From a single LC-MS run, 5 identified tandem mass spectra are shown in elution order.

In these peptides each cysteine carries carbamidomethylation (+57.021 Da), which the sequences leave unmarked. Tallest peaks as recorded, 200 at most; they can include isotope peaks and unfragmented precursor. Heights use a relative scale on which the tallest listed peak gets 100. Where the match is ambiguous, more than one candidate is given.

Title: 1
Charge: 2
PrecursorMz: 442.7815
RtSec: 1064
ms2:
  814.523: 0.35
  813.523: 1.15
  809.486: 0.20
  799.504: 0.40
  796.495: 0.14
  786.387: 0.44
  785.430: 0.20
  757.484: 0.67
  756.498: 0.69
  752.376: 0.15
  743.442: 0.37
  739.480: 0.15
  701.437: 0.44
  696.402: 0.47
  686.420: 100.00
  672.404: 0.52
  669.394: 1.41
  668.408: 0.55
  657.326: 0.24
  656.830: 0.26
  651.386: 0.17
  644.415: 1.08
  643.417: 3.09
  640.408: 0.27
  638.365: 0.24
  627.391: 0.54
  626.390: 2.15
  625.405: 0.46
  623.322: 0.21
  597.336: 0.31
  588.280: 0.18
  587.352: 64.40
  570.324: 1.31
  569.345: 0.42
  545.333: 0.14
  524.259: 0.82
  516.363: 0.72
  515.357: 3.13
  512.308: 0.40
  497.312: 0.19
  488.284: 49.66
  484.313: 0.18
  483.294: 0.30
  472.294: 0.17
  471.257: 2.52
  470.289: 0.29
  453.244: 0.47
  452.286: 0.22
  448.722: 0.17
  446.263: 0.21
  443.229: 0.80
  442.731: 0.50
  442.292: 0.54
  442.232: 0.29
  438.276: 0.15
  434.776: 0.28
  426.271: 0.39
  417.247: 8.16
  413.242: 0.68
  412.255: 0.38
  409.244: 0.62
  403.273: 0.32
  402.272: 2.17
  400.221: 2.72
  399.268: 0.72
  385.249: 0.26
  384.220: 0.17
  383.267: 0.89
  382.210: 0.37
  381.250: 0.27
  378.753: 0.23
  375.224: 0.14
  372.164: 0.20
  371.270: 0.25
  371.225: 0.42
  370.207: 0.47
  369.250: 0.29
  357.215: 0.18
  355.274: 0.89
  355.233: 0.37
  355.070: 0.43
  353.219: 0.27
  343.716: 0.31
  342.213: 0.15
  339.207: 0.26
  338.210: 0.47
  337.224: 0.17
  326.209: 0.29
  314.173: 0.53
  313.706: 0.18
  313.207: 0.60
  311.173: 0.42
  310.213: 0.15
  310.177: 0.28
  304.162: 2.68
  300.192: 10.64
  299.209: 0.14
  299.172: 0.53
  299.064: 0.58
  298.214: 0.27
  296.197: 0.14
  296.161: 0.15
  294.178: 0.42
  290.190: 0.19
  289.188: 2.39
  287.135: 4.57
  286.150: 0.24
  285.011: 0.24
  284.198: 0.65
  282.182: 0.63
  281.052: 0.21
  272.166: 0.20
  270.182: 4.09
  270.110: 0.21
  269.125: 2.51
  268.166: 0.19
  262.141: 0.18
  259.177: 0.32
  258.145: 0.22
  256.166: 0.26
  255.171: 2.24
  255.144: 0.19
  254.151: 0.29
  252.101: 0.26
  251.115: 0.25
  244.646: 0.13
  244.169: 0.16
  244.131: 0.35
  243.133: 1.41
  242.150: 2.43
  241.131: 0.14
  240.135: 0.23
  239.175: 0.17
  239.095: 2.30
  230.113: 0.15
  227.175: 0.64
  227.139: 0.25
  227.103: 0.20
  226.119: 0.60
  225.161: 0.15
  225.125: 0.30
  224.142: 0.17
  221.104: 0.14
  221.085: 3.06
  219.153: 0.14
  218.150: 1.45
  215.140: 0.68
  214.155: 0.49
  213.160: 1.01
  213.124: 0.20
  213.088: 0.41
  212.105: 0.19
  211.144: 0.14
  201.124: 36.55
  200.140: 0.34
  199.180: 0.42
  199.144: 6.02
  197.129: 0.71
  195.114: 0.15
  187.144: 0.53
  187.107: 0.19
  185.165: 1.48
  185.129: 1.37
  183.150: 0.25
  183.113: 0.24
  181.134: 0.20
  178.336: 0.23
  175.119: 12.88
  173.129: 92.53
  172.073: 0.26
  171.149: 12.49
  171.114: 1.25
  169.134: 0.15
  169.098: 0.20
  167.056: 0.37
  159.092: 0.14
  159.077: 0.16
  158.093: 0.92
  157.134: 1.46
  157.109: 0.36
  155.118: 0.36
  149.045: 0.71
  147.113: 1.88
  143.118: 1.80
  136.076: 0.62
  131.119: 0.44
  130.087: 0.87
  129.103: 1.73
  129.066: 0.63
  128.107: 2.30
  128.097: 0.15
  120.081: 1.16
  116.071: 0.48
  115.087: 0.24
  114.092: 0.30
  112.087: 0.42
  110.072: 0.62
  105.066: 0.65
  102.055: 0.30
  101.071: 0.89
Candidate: AGLQIIAAK
ID confidence: very likely, 90%
Competing matches: ALLAVLER (long shot, 5%)
Monoisotopic mass: 883.5491 Da | Backbone bonds with an ion: 8 of 8 | Protein: Nucleoside diphosphate kinase (ndk, Q9KTX4)
Assigned peaks (first sequence): 147.113 (y1) | 218.150 (y2) | 289.188 (y3) | 402.272 (y4) | 515.357 (y5) | 643.417 (y6) | 756.498 (y7) | 378.753 (y7(2+)) | 813.523 (y8) | 129.066 (b2) | 242.150 (b3) | 370.207 (b4) | 483.294 (b5) | 129.103 (y1-H2O) | 130.087 (y1-NH3) | 200.140 (y2-H2O) | 201.124 (y2-NH3) | 385.249 (y4-NH3) | 626.390 (y6-NH3) | 739.480 (y7-NH3) | 796.495 (y8-NH3) | 224.142 (b3-H2O) | 101.071 (a2) | 214.155 (a3) | 342.213 (a4) | 219.153 (y2 13C) | 290.190 (y3 13C) | 403.273 (y4 13C) | 516.363 (y5 13C) | 627.391 (y6-NH3 13C) | 644.415 (y6 13C) | 814.523 (y8 13C)
Probably co-isolated: SIVVAIER (2+), giving 175.119 (y1) | 300.192 (b3) | 304.162 (y2) | 417.247 (y3) | 488.284 (y4) | 587.352 (y5) | 686.420 (y6) | 799.504 (y7)

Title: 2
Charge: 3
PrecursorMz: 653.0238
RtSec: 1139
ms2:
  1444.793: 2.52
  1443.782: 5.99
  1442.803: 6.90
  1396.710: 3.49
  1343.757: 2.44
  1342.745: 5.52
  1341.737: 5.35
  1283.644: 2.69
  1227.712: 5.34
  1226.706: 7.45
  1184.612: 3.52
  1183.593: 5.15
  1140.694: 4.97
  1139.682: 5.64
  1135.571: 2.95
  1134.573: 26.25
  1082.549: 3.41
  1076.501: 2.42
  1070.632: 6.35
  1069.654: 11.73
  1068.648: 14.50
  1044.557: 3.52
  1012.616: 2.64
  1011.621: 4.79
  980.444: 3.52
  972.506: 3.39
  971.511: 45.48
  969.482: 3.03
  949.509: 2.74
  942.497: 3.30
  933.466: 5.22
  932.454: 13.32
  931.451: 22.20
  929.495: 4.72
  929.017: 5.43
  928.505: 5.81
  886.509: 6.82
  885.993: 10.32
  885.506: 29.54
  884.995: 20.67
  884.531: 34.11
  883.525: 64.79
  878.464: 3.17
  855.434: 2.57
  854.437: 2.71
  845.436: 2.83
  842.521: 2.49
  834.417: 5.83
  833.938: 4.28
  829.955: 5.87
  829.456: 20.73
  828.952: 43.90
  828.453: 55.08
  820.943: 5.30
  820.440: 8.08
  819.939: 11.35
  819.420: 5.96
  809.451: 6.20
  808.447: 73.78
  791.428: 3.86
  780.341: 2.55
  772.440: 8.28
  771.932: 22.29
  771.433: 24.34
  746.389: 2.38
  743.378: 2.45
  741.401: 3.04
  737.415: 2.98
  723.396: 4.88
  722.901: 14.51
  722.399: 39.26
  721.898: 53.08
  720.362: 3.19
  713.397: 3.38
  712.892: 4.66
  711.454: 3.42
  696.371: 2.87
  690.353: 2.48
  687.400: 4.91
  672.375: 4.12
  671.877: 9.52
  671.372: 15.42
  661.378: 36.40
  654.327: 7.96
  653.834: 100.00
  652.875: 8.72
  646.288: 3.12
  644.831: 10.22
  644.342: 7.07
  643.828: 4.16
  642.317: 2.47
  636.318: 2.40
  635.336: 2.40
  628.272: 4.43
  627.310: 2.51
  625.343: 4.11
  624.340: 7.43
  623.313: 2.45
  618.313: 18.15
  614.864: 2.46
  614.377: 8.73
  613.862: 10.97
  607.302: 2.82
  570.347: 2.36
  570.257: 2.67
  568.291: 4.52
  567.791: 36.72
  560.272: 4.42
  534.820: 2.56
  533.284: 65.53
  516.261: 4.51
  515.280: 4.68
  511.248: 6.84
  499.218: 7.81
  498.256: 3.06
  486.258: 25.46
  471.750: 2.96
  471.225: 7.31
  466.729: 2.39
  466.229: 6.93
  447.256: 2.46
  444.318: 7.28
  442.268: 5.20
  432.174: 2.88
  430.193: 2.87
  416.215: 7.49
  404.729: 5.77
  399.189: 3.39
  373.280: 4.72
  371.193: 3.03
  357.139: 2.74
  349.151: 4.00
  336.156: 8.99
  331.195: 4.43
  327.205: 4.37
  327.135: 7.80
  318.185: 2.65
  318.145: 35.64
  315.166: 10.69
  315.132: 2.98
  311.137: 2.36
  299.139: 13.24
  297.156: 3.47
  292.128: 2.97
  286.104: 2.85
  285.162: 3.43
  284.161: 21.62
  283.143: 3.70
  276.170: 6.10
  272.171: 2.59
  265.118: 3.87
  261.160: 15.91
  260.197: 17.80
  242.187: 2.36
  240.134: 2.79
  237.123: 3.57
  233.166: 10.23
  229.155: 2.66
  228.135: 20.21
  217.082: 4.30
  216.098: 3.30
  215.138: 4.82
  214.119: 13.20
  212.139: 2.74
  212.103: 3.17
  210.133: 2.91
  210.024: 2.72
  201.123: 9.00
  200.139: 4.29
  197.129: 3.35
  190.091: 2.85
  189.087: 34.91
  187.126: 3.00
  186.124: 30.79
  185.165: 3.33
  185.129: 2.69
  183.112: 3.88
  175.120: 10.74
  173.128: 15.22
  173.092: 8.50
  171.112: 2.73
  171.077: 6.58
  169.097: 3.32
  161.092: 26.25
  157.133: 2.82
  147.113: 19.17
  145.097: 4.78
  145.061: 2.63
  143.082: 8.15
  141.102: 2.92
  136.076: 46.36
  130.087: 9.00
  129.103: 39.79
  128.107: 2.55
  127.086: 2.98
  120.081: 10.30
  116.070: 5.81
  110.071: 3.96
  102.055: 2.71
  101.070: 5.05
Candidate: TSINVTDSAGKPVNEALLK
ID confidence: near certain, 99%
Competing matches: none found
Monoisotopic mass: 1956.0528 Da | Backbone bonds with an ion: 16 of 18 | Protein: Outer membrane protein assembly factor BamC (bamC, Q9KQ48)
Assigned peaks: 147.113 (y1) | 260.197 (y2) | 373.280 (y3) | 444.318 (y4) | 687.400 (y6) | 883.525 (y8) | 442.268 (y8(2+)) | 1011.621 (y9) | 1068.648 (y10) | 534.820 (y10(2+)) | 1139.682 (y11) | 570.347 (y11(2+)) | 1226.706 (y12) | 613.862 (y12(2+)) | 1341.737 (y13) | 671.372 (y13(2+)) | 721.898 (y14(2+)) | 771.433 (y15(2+)) | 828.453 (y16(2+)) | 884.995 (y17(2+)) | 928.505 (y18(2+)) | 189.087 (b2) | 416.215 (b4) | 515.280 (b5) | 129.103 (y1-H2O) | 130.087 (y1-NH3) | 242.187 (y2-H2O) | 712.892 (y14-H2O(2+)) | 819.939 (y16-NH3(2+)) | 171.077 (b2-H2O) | 284.161 (b3-H2O) | 399.189 (b4-NH3) | 498.256 (b5-NH3) | 161.092 (a2) | 216.098 (int SAG) | 297.156 (int SIN-H2O) | 315.132 (int NEA) | 315.166 (int SIN) | 327.205 (int INV) | 430.193 (int NVTD) | 511.248 (int PVNEA) | 624.340 (int PVNEAL) | 102.055 (E immonium) | 190.091 (b2 13C) | 285.162 (b3-H2O 13C) | 625.343 (int PVNEAL 13C) | 671.877 (y13(2+) 13C) | 672.375 (y13(2+) 13C2) | 713.397 (y14-H2O(2+) 13C) | 722.399 (y14(2+) 13C) | 722.901 (y14(2+) 13C2) | 723.396 (y14(2+) 13C3) | 771.932 (y15(2+) 13C) | 772.440 (y15(2+) 13C2) | 820.440 (y16-NH3(2+) 13C) | 820.943 (y16-NH3(2+) 13C2) | 828.952 (y16(2+) 13C) | 829.456 (y16(2+) 13C2) | 829.955 (y16(2+) 13C3) | 884.531 (y8 13C) | 1012.616 (y9 13C) | 1069.654 (y10 13C) | 1140.694 (y11 13C) | 1227.712 (y12 13C) | 1342.745 (y13 13C) | 1343.757 (y13 13C2)

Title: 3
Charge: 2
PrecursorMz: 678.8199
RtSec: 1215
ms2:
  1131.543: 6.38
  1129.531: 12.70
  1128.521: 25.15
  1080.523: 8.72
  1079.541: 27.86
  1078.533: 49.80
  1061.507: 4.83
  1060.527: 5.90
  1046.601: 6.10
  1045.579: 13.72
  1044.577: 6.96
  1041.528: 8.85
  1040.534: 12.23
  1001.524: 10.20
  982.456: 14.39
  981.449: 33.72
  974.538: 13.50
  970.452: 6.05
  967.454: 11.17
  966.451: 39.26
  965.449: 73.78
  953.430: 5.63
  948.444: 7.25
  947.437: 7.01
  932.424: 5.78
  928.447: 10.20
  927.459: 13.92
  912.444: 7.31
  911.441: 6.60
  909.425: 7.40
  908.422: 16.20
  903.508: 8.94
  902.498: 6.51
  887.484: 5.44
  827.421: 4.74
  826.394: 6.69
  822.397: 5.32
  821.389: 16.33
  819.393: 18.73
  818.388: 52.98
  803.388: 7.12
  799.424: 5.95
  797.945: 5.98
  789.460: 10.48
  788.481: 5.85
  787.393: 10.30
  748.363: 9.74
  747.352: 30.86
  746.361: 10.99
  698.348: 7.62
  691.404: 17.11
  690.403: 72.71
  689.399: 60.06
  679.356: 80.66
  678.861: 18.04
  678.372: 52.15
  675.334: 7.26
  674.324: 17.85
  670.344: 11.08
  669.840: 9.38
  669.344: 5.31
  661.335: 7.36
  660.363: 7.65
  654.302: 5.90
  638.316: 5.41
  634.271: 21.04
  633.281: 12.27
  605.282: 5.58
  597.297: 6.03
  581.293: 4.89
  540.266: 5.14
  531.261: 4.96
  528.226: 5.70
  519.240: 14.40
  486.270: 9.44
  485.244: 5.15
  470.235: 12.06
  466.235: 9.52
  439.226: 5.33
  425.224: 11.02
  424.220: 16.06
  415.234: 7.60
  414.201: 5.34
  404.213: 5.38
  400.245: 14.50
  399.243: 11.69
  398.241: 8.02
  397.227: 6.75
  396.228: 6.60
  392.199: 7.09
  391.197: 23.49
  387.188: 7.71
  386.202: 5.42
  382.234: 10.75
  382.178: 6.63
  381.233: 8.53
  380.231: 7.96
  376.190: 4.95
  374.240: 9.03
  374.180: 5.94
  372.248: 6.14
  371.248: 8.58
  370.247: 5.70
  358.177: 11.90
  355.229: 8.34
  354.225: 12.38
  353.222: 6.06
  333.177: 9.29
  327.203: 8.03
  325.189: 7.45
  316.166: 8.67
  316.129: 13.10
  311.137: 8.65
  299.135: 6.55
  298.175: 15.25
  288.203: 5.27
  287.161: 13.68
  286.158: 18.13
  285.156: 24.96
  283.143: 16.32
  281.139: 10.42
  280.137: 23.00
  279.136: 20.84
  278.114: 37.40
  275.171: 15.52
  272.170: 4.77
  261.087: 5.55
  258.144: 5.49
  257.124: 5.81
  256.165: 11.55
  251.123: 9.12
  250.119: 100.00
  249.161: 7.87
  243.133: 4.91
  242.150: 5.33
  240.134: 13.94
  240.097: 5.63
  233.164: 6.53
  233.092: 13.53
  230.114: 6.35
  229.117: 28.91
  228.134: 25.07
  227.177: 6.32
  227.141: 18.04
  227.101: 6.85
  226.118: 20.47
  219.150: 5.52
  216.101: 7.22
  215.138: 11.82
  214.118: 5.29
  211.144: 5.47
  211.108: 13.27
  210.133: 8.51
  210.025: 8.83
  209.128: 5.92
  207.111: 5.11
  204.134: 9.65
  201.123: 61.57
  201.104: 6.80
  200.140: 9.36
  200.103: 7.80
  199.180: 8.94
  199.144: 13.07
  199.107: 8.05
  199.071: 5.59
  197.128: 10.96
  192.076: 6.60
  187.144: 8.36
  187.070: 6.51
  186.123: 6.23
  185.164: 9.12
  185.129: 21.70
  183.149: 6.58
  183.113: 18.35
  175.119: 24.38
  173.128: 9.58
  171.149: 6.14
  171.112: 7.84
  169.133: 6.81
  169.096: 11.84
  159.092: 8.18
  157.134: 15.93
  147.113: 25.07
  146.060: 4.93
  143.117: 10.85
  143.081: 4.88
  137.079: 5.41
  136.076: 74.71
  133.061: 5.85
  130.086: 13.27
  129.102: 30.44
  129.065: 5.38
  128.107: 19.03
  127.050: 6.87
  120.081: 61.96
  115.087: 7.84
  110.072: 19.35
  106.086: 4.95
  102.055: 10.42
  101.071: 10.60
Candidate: EVFYALDDQEK
ID confidence: near certain, 99%
Competing matches: none found
Monoisotopic mass: 1355.6245 Da | Backbone bonds with an ion: 8 of 10 | Protein: DNA topoisomerase 4 subunit B (parE, Q9KPD9)
Assigned peaks: 147.113 (y1) | 404.213 (y3) | 519.240 (y4) | 634.271 (y5) | 747.352 (y6) | 374.180 (y6(2+)) | 818.388 (y7) | 981.449 (y8) | 1128.521 (y9) | 229.117 (b2) | 376.190 (b3) | 953.430 (b8) | 129.102 (y1-H2O) | 130.086 (y1-NH3) | 258.144 (y2-H2O) | 386.202 (y3-H2O) | 387.188 (y3-NH3) | 211.108 (b2-H2O) | 358.177 (b3-H2O) | 102.055 (a1) | 201.123 (a2) | 382.178 (int FYA) | 101.071 (Q immonium) | 120.081 (F immonium) | 136.076 (Y immonium) | 137.079 (Y immonium 13C) | 819.393 (y7 13C) | 982.456 (y8 13C) | 1129.531 (y9 13C)

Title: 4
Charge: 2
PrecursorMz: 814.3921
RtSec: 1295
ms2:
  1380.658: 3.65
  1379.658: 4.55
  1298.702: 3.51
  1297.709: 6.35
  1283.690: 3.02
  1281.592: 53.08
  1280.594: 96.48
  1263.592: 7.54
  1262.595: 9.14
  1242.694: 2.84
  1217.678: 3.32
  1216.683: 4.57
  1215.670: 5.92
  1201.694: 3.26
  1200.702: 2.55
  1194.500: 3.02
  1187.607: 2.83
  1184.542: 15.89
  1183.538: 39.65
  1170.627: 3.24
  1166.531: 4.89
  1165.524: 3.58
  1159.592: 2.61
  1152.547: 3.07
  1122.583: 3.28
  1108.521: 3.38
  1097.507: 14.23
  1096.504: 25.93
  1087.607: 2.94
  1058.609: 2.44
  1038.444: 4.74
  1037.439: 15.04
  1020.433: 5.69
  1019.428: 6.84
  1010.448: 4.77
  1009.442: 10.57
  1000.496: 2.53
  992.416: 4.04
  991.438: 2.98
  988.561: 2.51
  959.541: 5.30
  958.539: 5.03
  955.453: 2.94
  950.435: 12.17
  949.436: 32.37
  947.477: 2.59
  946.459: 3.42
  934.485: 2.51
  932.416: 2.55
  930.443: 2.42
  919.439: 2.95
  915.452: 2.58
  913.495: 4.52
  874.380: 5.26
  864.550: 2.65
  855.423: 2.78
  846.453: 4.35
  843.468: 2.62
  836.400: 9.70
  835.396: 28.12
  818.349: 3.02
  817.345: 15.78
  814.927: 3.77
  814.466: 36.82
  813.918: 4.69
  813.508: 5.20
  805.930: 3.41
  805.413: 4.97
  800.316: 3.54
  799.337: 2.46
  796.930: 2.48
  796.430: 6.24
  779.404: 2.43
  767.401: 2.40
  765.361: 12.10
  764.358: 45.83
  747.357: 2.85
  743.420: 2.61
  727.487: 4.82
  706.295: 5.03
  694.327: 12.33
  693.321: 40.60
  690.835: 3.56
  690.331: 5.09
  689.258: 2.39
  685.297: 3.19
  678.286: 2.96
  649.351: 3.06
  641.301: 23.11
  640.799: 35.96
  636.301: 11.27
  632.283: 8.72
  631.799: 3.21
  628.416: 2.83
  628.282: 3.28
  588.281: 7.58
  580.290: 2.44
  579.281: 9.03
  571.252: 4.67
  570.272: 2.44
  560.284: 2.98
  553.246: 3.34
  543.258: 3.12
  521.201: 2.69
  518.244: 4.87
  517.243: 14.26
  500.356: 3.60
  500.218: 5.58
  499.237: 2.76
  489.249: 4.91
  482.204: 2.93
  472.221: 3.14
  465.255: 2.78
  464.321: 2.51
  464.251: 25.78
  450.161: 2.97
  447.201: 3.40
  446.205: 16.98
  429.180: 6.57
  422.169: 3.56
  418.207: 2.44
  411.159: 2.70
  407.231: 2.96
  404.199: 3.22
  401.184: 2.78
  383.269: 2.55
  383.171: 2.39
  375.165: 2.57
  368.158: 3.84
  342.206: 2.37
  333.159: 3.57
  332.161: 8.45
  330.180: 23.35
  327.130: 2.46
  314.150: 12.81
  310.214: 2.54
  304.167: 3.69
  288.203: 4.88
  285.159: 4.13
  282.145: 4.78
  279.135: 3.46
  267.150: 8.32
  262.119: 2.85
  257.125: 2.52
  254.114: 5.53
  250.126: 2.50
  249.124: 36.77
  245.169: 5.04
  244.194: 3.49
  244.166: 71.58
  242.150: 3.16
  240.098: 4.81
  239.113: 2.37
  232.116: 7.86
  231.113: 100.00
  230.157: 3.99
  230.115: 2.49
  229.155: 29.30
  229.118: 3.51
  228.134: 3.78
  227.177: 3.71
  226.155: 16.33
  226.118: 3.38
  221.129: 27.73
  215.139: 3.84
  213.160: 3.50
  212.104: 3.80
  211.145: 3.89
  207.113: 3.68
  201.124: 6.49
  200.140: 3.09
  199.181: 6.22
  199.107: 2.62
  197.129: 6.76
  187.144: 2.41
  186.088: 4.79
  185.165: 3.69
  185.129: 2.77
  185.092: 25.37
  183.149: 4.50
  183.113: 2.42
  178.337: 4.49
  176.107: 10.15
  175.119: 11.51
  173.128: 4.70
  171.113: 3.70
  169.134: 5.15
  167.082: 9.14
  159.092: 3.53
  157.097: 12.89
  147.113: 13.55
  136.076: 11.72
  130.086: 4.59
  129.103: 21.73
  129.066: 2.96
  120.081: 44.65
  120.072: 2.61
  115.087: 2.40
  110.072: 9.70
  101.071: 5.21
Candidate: FTVPSFNAAGGDGYPK
ID confidence: near certain, 99%
Competing matches: none found
Monoisotopic mass: 1626.7678 Da | Backbone bonds with an ion: 14 of 15 | Protein: 5'-nucleotidase (nutA, Q9KQ30)
Assigned peaks: 147.113 (y1) | 244.166 (y2) | 407.231 (y3) | 464.251 (y4) | 579.281 (y5) | 636.301 (y6) | 693.321 (y7) | 764.358 (y8) | 835.396 (y9) | 949.436 (y10) | 1096.504 (y11) | 1183.538 (y12) | 1280.594 (y13) | 640.799 (y13(2+)) | 1379.658 (y14) | 690.331 (y14(2+)) | 249.124 (b2) | 129.103 (y1-H2O) | 130.086 (y1-NH3) | 226.155 (y2-H2O) | 932.416 (y10-NH3) | 1165.524 (y12-H2O) | 631.799 (y13-H2O(2+)) | 632.283 (y13-NH3(2+)) | 231.113 (b2-H2O) | 330.180 (b3-H2O) | 221.129 (a2) | 101.071 (int AG-CO) | 129.066 (int AG) | 157.097 (int PS-CO) | 167.082 (int PS-H2O) | 169.134 (int VP-CO) | 173.128 (int TV-CO) | 183.113 (int TV-H2O) | 185.092 (int PS) | 186.088 (int NA) | 197.129 (int VP) | 201.124 (int TV) | 257.125 (int NAA) | 262.119 (int FN) | 314.150 (int PSF-H2O) | 332.161 (int PSF) | 333.159 (int FNA) | 446.205 (int PSFN) | 517.243 (int PSFNA) | 588.281 (int PSFNAA) | 120.081 (F immonium) | 136.076 (Y immonium) | 232.116 (b2-H2O 13C) | 245.169 (y2 13C) | 250.126 (b2 13C) | 465.255 (y4 13C) | 518.244 (int PSFNA 13C) | 641.301 (y13(2+) 13C) | 690.835 (y14(2+) 13C) | 694.327 (y7 13C) | 765.361 (y8 13C) | 836.400 (y9 13C) | 950.435 (y10 13C) | 1097.507 (y11 13C) | 1166.531 (y12-H2O 13C) | 1184.542 (y12 13C) | 1281.592 (y13 13C) | 1380.658 (y14 13C)

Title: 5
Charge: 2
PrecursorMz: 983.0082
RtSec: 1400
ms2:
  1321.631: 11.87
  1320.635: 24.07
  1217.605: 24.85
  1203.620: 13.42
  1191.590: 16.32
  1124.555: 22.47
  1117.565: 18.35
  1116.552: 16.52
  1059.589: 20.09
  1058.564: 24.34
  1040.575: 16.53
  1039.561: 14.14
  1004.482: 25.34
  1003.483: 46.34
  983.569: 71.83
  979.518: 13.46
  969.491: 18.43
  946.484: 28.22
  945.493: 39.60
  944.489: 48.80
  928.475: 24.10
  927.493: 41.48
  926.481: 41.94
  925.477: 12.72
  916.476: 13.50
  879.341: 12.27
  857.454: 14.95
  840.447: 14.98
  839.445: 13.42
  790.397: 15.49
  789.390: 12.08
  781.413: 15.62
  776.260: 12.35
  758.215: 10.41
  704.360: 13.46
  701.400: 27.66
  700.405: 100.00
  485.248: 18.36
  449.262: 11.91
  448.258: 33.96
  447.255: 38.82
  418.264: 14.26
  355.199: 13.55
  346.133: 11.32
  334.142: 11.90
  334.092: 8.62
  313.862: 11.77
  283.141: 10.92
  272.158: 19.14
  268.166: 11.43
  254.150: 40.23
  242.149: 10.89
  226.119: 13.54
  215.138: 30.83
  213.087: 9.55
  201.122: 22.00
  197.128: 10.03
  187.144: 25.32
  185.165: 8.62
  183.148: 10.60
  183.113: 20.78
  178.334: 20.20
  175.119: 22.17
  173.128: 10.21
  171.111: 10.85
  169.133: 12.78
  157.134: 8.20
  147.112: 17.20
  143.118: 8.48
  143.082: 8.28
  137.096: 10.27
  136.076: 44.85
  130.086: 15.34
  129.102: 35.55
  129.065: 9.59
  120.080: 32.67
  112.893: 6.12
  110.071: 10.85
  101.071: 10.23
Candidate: ISALTDFTLGMDPNATGLK
ID confidence: near certain, 99%
Competing matches: none found
Monoisotopic mass: 1963.9925 Da | Backbone bonds with an ion: 9 of 18 | Protein: Lipopolysaccharide/O-antigen transport protein (VC_0247, Q9KVA2)
Assigned peaks: 147.112 (y1) | 418.264 (y4) | 700.405 (y7) | 946.484 (y9) | 1003.483 (y10) | 1116.552 (y11) | 1217.605 (y12) | 201.122 (b2) | 272.158 (b3) | 129.102 (y1-H2O) | 130.086 (y1-NH3) | 183.113 (b2-H2O) | 254.150 (b3-H2O) | 944.489 (b9-H2O) | 173.128 (a2) | 283.141 (int PNA) | 120.080 (F immonium) | 945.493 (b9-H2O 13C) | 1004.482 (y10 13C)

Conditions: Sample from Vibrio cholerae O1 biovar El Tor str. N16961. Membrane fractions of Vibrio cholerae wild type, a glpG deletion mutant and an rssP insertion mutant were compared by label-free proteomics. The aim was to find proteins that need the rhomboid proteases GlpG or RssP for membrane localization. Sample conditions: strain: N16961; material: membrane fraction; fraction: gel band 10. Proteins were digested with trypsin. Instrument used: Orbitrap Fusion Lumos.